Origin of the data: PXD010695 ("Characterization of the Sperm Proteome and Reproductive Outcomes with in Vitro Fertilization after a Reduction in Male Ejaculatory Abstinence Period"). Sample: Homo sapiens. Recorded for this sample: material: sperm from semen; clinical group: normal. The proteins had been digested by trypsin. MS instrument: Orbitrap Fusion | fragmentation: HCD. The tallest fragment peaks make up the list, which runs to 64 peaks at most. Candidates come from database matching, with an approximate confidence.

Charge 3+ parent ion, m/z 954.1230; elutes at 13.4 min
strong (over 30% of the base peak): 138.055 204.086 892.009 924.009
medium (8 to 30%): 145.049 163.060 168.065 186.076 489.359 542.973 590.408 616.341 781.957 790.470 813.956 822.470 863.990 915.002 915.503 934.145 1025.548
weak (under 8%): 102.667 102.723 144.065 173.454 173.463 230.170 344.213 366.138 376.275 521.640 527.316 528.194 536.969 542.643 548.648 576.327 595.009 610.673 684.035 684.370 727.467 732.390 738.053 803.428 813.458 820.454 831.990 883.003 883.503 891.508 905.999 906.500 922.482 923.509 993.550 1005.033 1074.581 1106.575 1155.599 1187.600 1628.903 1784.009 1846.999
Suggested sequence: [+229.1629]-NM[+15.9949]QIAN[+1216.4229]HTLK[+229.1629]
Conf.: probable
PTMs: a TMT 6/10/11-plex tag on the N-terminus, oxidation on M2, an N-glycan of composition HexNAc2Hex5 on N6 and a TMT 6/10/11-plex tag on K10
Chemical formula: C111[13C]8H200N20[15N]2O55S
Precursor mass error: +0.4 ppm
Bond coverage: 7 of 9
Measured neutral mass: 2859.347 Da
Order not fixed by the main ion series: M2-I4
Interpreted peaks: 376.275 -> y1, 489.359 -> y2, 590.408 -> y3, 727.467 -> y4, 344.213 -> b1, 732.390 -> b4, 803.428 -> b5, 138.055 -> ox HexNAc fragment, 144.065 -> ox HexNAc fragment, 168.065 -> ox HexNAc-2H2O, 186.076 -> ox HexNAc-H2O, 204.086 -> ox HexNAc, 366.138 -> ox HexHexNAc, 528.194 -> ox Hex2HexNAc, 548.648 -> Y0^3, 616.341 -> Y1^3, 684.035 -> Y2^3, 738.053 -> Y3^3, 822.470 -> Y0^2, 924.009 -> Y1^2, 1025.548 -> Y2^2, 1106.575 -> Y3^2, 1187.600 -> Y4^2, 1846.999 -> Y1, 230.170 -> intact tag, 684.370 -> Y2^3 M+1